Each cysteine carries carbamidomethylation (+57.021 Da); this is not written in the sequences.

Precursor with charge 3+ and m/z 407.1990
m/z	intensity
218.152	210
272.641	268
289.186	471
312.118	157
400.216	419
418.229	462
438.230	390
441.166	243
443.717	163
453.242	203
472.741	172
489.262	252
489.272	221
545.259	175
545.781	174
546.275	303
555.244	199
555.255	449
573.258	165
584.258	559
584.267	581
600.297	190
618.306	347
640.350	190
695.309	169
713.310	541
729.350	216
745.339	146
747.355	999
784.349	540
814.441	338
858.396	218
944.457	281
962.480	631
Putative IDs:
  EGASKEEAEAAK - 99%
Modified residues: none
Theoretical neutral mass: 1218.5728 Da
Bonds covered: 9 of 11
Order not fixed by the main ion series: G2-A3, A11-K12
Interpreted peaks: y2 = 218.152, y3 = 289.186, y4 = 418.229, y5 = 489.262, y6 = 618.306, y7 = 747.355, y8^2 = 438.230, y9 = 962.480, y11^2 = 545.781, y4-H2O = 400.216, y6-H2O = 600.297, y7-H2O = 729.350, y9-H2O = 944.457, y9-H2O^2 = 472.741, b6-H2O = 584.267, b7-H2O = 713.310, b8-H2O = 784.349

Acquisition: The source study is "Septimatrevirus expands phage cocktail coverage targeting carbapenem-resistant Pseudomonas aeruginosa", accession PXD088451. Proteins were cut into peptides with trypsin. MS/MS acquired on timsTOF HT.